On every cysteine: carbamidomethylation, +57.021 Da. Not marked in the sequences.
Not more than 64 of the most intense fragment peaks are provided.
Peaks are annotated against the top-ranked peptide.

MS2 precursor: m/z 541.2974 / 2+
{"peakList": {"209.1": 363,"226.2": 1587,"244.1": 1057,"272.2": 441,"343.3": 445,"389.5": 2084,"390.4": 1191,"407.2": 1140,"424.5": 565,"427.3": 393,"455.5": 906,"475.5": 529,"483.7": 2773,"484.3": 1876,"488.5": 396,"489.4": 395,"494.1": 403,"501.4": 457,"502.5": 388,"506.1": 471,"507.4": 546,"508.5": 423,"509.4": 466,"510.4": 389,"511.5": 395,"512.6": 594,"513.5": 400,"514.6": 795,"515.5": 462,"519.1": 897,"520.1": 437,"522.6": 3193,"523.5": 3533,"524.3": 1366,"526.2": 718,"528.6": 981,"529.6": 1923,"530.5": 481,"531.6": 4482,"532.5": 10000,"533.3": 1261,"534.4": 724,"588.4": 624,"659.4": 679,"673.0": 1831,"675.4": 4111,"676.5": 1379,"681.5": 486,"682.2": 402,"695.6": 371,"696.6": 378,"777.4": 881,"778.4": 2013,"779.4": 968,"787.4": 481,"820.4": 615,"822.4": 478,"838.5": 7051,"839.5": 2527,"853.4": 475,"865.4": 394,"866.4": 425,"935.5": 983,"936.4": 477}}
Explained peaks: y4 = 501.4; y5 = 588.4; y6 = 675.4; y7 = 838.5; y8(2+) = 483.7; b2 = 244.1; b3 = 407.2; b7 = 822.4; b8 = 935.5; y7-18 = 820.4; b2-18 = 226.2; p-18(2+) = 532.5; y6 M+1 = 676.5; y7 M+1 = 839.5; b8 M+1 = 936.4
Suggested sequence: DKYSSQLIK 99%
Mods: none
Calculated mass: 1080.5815 Da
Precursor error: -1.2 ppm
Intensity explained: 44%
Cleavages seen: 7 of 8
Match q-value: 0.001
Observed mass: 1080.580 Da
Order not shown by the fragments: Q6-L7

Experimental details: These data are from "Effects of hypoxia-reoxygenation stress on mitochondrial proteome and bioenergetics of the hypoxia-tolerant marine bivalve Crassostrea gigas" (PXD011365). organism=Magallana gigas. The peptides come from proteins digested with trypsin. Low-resolution MS/MS; allow 0.5 m/z on fragment masses.